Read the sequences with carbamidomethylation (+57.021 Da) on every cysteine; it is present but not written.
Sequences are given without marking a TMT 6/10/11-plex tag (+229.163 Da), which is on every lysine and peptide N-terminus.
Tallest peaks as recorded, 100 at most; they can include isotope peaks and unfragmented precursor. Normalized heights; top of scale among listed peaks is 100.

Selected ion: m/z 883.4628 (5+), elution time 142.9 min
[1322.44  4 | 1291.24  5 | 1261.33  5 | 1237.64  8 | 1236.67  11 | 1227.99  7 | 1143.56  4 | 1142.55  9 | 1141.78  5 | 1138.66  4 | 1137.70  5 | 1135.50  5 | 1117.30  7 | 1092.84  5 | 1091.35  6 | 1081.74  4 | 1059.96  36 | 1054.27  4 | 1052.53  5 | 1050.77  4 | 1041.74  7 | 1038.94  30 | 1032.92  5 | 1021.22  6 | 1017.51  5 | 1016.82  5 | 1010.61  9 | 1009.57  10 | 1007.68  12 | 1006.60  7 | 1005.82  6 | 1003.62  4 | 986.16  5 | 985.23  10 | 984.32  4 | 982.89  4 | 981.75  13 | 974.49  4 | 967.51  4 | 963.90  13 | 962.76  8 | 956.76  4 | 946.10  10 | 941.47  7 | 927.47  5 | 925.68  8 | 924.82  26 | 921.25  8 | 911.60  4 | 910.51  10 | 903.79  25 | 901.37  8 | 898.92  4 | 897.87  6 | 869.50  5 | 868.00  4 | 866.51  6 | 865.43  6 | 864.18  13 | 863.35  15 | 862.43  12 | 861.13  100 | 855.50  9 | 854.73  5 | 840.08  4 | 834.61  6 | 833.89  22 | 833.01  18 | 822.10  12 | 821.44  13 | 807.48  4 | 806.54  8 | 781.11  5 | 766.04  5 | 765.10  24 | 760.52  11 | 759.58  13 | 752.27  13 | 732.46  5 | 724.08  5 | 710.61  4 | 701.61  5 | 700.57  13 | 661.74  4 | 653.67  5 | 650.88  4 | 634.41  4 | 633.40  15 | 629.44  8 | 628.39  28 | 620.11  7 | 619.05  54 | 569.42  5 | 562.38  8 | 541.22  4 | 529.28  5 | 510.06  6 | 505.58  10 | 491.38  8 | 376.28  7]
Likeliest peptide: AIDVPGQVQVYELQPSNLEADQPLQAIMEM(+15.99)GAVAADK (70%) / AIDVPGQVQVYELQPSNLEADQPLQAIM(+15.99)EMGAVAADK (20%)
Protein's organism: Homo sapiens
Measured neutral mass: 4412.278 Da
Fragment ions, assuming the first: y1 376.28; y2 491.38; b3 529.28; y3 562.38; b10++ 619.05; b4 628.39; b4 iso1 629.44; y4 633.40; b11++ 700.57; y5 732.46; b12++ 765.10; b13++ 821.44; b7 910.51; b7 iso1 911.60; y8 1007.68; b8 1009.57; y18++ 1052.53; b9 1137.70; b9 iso1 1138.66; b10 1236.67; b10 iso1 1237.64

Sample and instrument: The sample was taken from Homo sapiens. Sample details: fraction: 5. Proteins were proteolysed with trypsin. For these measurements the instrument was Orbitrap Fusion Lumos and fragmentation was done by CID. The fragment scans are low resolution (about ±0.5 m/z).